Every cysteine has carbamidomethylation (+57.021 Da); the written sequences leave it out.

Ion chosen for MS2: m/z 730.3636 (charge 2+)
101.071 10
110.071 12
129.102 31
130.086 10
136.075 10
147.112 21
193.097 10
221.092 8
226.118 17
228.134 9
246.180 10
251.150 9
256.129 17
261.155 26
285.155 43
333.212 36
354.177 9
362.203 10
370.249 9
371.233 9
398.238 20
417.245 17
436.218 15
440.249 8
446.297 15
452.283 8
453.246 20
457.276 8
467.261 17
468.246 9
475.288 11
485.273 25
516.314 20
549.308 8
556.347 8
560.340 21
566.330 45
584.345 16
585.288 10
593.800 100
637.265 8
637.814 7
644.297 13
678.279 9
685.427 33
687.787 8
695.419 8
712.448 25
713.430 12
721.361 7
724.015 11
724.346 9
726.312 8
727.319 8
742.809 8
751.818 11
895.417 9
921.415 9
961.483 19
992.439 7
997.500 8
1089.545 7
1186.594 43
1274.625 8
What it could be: {"SSVPQEEVETINK": "98%"}
Modifications: none | Error: -5.2 ppm | Share of listed intensity explained: 32% | Backbone bonds with an ion: 6 of 12 | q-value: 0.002 | Precursor neutral mass: 1458.713 Da
Peak identities:
147.112 → y1 +K
261.155 → y2 +N
475.288 → y4 +TI
961.483 → y8
1089.545 → y9 +Q
1186.594 → y10 +P
593.800 → y10++
129.102 → y1-H2O
130.086 → y1-NH3
457.276 → y4-H2O
585.288 → y10-NH3++
256.129 → b3-H2O
721.361 → precursor-H2O++
101.071 → imm. Q

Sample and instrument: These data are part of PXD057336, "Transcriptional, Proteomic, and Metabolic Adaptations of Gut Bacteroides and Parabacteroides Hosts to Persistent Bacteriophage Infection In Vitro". Proteolysis was carried out with trypsin. The mass spectrometer used was Orbitrap Exploris 480, with HCD as the fragmentation method.